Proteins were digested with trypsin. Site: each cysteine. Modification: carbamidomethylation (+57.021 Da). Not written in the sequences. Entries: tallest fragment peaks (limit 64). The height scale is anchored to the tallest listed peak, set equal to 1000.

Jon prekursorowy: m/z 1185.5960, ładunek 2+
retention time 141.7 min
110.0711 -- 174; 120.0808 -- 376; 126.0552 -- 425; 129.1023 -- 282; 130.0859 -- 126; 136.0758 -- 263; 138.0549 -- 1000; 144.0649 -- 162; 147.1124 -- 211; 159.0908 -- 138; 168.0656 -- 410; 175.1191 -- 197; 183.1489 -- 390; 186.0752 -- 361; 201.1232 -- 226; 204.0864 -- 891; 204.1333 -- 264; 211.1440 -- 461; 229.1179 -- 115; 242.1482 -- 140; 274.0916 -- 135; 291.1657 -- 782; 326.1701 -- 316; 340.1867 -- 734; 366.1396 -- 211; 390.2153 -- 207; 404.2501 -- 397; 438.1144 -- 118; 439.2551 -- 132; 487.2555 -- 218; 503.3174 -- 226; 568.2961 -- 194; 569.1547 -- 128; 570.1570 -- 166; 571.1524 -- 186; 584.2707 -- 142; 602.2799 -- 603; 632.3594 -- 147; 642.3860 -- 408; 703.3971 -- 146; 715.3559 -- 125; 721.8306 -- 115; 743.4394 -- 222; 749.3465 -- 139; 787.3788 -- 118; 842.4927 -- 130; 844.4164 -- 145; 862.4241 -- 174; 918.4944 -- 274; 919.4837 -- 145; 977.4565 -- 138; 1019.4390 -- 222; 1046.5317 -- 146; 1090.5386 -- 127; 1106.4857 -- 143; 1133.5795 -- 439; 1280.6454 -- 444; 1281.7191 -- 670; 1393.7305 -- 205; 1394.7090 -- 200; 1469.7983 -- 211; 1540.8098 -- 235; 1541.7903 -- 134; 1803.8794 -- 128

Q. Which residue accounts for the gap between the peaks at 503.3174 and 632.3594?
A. The peaks are 129.0420 apart, matching glutamate (E) with residue mass 129.0426.

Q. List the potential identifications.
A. {"DLPLEFDFLFSQSQAEVISGK": "99%"}

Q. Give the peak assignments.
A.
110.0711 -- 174 n/a; 120.0808 -- 376 F immonium; 126.0552 -- 425 n/a; 129.1023 -- 282 y1-H2O; 130.0859 -- 126 y1-NH3; 136.0758 -- 263 n/a; 138.0549 -- 1000 n/a; 144.0649 -- 162 n/a; 147.1124 -- 211 y1; 159.0908 -- 138 n/a; 168.0656 -- 410 n/a; 175.1191 -- 197 n/a; 183.1489 -- 390 n/a; 186.0752 -- 361 n/a; 201.1232 -- 226 a2; 204.0864 -- 891 n/a; 204.1333 -- 264 y2; 211.1440 -- 461 n/a; 229.1179 -- 115 b2; 242.1482 -- 140 n/a; 274.0916 -- 135 n/a; 291.1657 -- 782 y3; 326.1701 -- 316 b3; 340.1867 -- 734 internal PLE; 366.1396 -- 211 n/a; 390.2153 -- 207 n/a; 404.2501 -- 397 y4; 438.1144 -- 118 n/a; 439.2551 -- 132 b4; 487.2555 -- 218 internal PLEF; 503.3174 -- 226 y5; 568.2961 -- 194 b5; 569.1547 -- 128 n/a; 570.1570 -- 166 n/a; 571.1524 -- 186 n/a; 584.2707 -- 142 n/a; 602.2799 -- 603 internal PLEFD; 632.3594 -- 147 y6; 642.3860 -- 408 n/a; 703.3971 -- 146 y7; 715.3559 -- 125 n/a; 721.8306 -- 115 n/a; 743.4394 -- 222 n/a; 749.3465 -- 139 internal PLEFDF; 787.3788 -- 118 n/a; 842.4927 -- 130 n/a; 844.4164 -- 145 n/a; 862.4241 -- 174 n/a; 918.4944 -- 274 y9; 919.4837 -- 145 n/a; 977.4565 -- 138 b8; 1019.4390 -- 222 n/a; 1046.5317 -- 146 n/a; 1090.5386 -- 127 b9; 1106.4857 -- 143 n/a; 1133.5795 -- 439 y11; 1280.6454 -- 444 y12; 1281.7191 -- 670 n/a; 1393.7305 -- 205 y13; 1394.7090 -- 200 n/a; 1469.7983 -- 211 n/a; 1540.8098 -- 235 y14; 1541.7903 -- 134 n/a; 1803.8794 -- 128 n/a

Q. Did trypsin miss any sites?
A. It has none.

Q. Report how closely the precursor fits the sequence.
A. Calculation gives m/z 1185.5968, hence an error of -0.7 ppm.

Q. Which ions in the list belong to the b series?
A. b2, b3, b4, b5, b8 and b9.